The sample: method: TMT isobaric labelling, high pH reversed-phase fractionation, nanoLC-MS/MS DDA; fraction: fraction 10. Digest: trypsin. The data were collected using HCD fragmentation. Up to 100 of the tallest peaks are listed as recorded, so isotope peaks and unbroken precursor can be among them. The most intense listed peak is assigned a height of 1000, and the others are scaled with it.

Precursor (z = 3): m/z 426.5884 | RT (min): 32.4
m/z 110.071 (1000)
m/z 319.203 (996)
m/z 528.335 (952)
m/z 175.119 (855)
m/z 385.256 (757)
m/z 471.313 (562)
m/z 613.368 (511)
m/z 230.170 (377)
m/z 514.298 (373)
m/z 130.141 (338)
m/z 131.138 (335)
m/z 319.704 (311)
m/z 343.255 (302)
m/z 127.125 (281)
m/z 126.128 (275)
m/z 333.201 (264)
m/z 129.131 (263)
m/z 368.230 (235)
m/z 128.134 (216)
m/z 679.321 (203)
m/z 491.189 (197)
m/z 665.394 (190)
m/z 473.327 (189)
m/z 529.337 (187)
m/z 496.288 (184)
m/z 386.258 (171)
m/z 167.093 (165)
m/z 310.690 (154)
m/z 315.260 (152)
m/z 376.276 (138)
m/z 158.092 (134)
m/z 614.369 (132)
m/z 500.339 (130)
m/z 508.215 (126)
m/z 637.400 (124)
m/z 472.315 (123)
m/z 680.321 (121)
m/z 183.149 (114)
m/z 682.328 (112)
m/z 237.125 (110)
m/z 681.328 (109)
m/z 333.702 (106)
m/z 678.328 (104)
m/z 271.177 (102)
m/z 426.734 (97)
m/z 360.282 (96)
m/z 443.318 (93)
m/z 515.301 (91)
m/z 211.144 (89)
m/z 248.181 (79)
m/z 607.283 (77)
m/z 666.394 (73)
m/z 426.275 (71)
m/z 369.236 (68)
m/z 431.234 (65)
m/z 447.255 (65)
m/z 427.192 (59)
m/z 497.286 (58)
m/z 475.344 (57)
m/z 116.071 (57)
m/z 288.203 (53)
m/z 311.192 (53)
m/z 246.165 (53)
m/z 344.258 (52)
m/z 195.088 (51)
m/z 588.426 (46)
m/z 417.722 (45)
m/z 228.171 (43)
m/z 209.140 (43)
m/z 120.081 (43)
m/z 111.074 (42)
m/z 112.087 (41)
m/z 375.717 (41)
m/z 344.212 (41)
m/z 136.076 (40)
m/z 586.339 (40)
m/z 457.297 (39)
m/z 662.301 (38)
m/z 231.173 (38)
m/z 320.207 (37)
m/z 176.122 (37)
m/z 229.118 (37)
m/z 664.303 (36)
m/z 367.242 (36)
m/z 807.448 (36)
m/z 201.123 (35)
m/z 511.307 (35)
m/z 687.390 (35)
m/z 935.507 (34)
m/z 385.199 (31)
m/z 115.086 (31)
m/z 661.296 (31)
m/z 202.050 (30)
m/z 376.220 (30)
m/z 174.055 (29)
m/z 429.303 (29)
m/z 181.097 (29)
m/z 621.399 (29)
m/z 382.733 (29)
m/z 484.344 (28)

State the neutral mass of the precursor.
The calculation (m/z − 1.00728) × 3 returns 1276.743 Da.

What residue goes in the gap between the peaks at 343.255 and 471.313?
Here the gap is 128.058, a match for glutamine (Q) with its residue mass of 128.059.

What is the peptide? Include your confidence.
(tmt)-LQGHVEPLR, probability 0.99

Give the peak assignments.
175.119 [y1]; 288.203 [y2]; 385.256 [y3]; 514.298 [y4]; 613.368 [y5]; 375.717 [y6++]; 807.448 [y7]; 935.507 [y8]; 343.255 [b1]; 471.313 [b2]; 528.335 [b3]; 665.394 [b4]; 333.201 [b4++]; 382.733 [b5++]; 447.255 [b6++]; 158.092 [y1-NH3]; 271.177 [y2-NH3]; 367.242 [y3-H2O]; 368.230 [y3-NH3]; 496.288 [y4-H2O]; 511.307 [b3-NH3]; 315.260 [a1]; 443.318 [a2]; 500.339 [a3]; 637.400 [a4]; 167.093 [int. GH-CO]; 183.149 [int. PL-CO]; 195.088 [int. GH]; 201.123 [int. VE-CO]; 211.144 [int. PL]; 229.118 [int. VE]; 110.071 [Imm-H]; 112.087 [Imm-R-NH3]; 230.170 [intact tag]; 126.128 [reporter]; 127.125 [reporter]; 128.134 [reporter]; 129.131 [reporter]; 130.141 [reporter]; 131.138 [reporter]; 111.074 [Imm-H M+1]; 176.122 [y1 M+1]; 231.173 [intact tag M+1]; 333.702 [b4++ M+1]; 344.258 [b1 M+1]; 369.236 [y3-NH3 M+1]; 376.220 [y6++ M+1]; 386.258 [y3 M+1]; 472.315 [b2 M+1]; 515.301 [y4 M+1]; 529.337 [b3 M+1]; 614.369 [y5 M+1]; 666.394 [b4 M+1]

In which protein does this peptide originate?
E3 ubiquitin-protein ligase TRIM41 (TRIM41, Q8WV44, Homo sapiens), residues 274 to 282 (other genes whose proteins hold it: 1).